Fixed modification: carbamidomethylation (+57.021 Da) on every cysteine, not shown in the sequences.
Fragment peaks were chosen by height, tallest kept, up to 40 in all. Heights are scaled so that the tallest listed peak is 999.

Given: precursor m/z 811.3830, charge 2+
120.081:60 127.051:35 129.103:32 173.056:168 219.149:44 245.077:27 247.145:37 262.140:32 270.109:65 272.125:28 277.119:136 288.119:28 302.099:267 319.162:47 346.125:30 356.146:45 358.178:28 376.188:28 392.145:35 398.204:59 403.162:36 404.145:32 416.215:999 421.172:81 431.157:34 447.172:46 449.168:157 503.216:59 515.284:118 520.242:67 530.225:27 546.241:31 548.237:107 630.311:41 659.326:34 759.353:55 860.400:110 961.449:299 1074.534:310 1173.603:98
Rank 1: GDEFVITTEDVPGDK (confidence 99%)
Molecular formula: C70H108N16O28
Calculated mass: 1620.7519 Da
Mass error: -0.3 ppm
Bonds covered: 12 of 14
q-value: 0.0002
Protein: Pyruvate kinase (pyk1, A0ABY3YYB1)
Protein positions: 87-101
Measured neutral mass: 1620.751 Da
Order not fixed by the main ion series: G1-D2, D14-K15
Labelled peaks: y4 at 416.215; y10 at 1074.534; y9 at 961.449; b3 at 302.099; b2 at 173.056; b4 at 449.168; internal-EF at 277.119; y5 at 515.284; y8 at 860.400; b5 at 548.237; y11 at 1173.603; a4 at 421.172; a5 at 520.242; internal-PGD at 270.109; immonium F at 120.081; y4-H2O at 398.204; y7 at 759.353; y3 at 319.162; internal-TTED at 447.172; internal-FV-CO at 219.149; y6 at 630.311; internal-FV at 247.145; internal-DEF at 392.145; b4-H2O at 431.157; y1-H2O at 129.103; y2 at 262.140; internal-TED at 346.125; internal-EFV-H2O at 358.178; internal-EFV at 376.188; b5-H2O at 530.225; internal-DE at 245.077

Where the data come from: Sample organism: Streptomyces rimosus subsp. rimosus. Sample conditions: material: cells. Enzymatic digestion was performed using trypsin. MS/MS acquired on Q Exactive HF. Peaks come from MaxQuant's processed lists, in which most multiply charged fragments are given as 1+.